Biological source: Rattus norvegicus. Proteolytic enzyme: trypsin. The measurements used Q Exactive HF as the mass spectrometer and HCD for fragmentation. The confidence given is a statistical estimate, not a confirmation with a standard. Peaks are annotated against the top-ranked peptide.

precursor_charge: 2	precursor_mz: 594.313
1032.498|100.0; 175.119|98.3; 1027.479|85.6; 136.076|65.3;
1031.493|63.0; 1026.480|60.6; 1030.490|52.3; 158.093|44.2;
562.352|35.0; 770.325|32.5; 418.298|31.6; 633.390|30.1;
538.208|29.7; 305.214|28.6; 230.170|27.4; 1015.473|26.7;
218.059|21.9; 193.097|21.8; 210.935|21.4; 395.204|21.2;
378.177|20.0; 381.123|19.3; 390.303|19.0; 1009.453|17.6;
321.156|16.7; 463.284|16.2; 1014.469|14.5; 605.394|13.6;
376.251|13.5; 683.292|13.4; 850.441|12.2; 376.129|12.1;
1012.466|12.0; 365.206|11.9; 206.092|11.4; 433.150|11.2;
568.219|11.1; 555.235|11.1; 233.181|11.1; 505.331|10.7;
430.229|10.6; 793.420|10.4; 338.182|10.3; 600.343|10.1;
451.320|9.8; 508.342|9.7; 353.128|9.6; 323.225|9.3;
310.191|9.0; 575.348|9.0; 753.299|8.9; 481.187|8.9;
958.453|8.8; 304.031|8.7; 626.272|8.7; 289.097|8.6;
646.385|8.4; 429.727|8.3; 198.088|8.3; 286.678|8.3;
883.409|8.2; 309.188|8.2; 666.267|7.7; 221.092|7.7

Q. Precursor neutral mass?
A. 1186.611 Da [(m/z − 1.00728) × 2].

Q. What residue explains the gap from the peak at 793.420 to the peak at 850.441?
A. That is a gap of 57.021, so it matches glycine (G) (residue mass 57.021).

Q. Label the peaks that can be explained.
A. [(136.076, "imm. Y"), (158.093, "y1-NH3"), (175.119, "y1"), (289.097, "int. GAC[Carbamidomethyl]"), (305.214, "cleaved tag"), (321.156, "y2-NH3"), (338.182, "y2"), (376.129, "int. SGAC[Carbamidomethyl]"), (378.177, "y3-NH3"), (381.123, "int. C[Carbamidomethyl]GY"), (390.303, "a1"), (395.204, "y3"), (418.298, "b1"), (505.331, "b2"), (538.208, "y4-NH3"), (555.235, "y4"), (562.352, "b3"), (605.394, "a4"), (626.272, "y5"), (633.390, "b4"), (666.267, "y6-NH3"), (683.292, "y6"), (753.299, "y7-NH3"), (770.325, "y7"), (793.420, "b5"), (850.441, "b6")]

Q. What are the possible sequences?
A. [TMTpro]-LSGAC[Carbamidomethyl]GYR
P(correct): 0.99

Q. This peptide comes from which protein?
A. Neutrophil antibiotic peptide NP-1 (Q62716), residues 78 to 85 (not unique: other genes encoding it, 1).